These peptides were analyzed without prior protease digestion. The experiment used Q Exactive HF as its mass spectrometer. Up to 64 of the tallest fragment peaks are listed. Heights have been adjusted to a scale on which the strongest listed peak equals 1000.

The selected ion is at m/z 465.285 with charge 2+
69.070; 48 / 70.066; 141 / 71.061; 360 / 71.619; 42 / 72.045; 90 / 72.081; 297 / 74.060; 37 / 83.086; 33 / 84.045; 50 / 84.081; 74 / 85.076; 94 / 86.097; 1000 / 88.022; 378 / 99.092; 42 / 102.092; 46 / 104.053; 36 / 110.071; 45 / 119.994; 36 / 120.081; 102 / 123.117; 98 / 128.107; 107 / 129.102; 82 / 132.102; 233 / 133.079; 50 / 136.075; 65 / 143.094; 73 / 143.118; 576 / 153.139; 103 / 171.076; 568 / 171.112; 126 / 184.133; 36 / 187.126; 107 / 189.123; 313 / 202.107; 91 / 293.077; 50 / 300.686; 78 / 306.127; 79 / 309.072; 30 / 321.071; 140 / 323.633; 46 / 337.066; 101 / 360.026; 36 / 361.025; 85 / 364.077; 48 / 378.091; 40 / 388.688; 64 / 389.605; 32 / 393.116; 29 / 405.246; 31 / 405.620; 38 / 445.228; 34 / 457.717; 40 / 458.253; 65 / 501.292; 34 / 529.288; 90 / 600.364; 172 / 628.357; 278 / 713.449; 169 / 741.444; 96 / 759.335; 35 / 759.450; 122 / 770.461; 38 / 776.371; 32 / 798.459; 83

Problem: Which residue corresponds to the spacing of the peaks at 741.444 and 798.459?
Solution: The gap is 57.015, which matches glycine (G), residue mass 57.021.

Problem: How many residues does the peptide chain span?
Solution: 9 residues in total.

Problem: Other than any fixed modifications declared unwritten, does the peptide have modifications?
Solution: No, there is none to report.

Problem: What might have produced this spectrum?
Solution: AVMRAVIGI (confidence 0.99)

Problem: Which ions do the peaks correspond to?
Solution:
- 72.081: immonium V
- 86.097: immonium L/I
- 104.053: immonium M
- 132.102: y1
- 143.118: a2
- 171.112: b2
- 189.123: y2
- 458.253: b4
- 501.292: a5
- 529.288: b5
- 600.364: a6
- 628.357: b6
- 713.449: a7
- 741.444: b7
- 759.450: y7
- 798.459: b8

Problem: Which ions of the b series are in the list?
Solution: b2, b4, b5, b6, b7 and b8.

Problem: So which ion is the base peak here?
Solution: The annotation at m/z 86.097 is immonium L/I, which stands for the immonium ion of leucine or isoleucine.

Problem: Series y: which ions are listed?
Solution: y1, y2 and y7.

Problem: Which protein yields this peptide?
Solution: Pre-mRNA-processing factor 6 (PRPF6, O94906), residues 524 to 532.